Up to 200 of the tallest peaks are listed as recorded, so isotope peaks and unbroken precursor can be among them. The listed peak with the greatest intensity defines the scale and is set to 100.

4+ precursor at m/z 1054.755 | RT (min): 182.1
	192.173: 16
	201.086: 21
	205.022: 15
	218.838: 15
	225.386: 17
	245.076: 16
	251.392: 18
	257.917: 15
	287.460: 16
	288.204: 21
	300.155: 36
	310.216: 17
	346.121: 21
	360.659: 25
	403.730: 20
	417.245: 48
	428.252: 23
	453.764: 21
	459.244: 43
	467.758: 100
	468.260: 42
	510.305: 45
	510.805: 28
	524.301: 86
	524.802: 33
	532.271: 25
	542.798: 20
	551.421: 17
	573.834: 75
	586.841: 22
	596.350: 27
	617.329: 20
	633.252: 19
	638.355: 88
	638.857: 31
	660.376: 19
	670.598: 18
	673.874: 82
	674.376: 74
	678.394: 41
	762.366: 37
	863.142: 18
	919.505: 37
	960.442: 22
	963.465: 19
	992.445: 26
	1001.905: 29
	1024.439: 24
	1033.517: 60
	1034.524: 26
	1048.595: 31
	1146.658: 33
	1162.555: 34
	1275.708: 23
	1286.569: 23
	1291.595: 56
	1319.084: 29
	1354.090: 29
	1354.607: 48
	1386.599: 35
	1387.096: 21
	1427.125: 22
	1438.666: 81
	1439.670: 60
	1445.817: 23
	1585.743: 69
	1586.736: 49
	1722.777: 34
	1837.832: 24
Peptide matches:
- KAEVLHQQLVEAVAETDEELM[Oxidation]NHFFEEGTLTEDELR, 0.99
Mods: oxidation on M21
Elemental formula: C182H283N47O66S
Monoisotopic mass: 4214.9954 Da
Matched intensity: 67%
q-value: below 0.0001
Species: Chlorobaculum tepidum
Neutral mass: 4214.991 Da
Order not fixed by the main ion series: K1-V4, L5-H6, A14-L20, M21-N22, G28-L30, T31-E32, L35-R36
Fragment matches: 201.086: internal AE, 245.076: internal DE, 288.204: y2, 300.155: internal AEV, 403.730: b7++, 417.245: y3, 428.252: b4, 459.244: b8-NH3++, 467.758: b8++, 468.260: b8++ isotope, 524.301: b9++, 524.802: b9++ isotope, 532.271: y4, 573.834: b10++, 638.355: b11++, 638.857: b11++ isotope, 660.376: b6-H2O, 673.874: b12++, 674.376: b12++ isotope, 678.394: b6, 762.366: y6, 960.442: y16-CH4SO++, 992.445: y16++, 1033.517: y9, 1034.524: y9 isotope, 1146.658: b10, 1162.555: y10, 1275.708: b11, 1291.595: y11, 1427.125: y24-NH3++, 1438.666: y12, 1439.670: y12 isotope, 1445.817: b13, 1585.743: y13, 1586.736: y13 isotope, 1722.777: y14

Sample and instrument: Organism(s): Chlorobaculum tepidum TLS. Conditions of this sample: material: whole cell lysate; time: 20 hours post incubation. Proteolysis: trypsin. Fragmentation was carried out by HCD.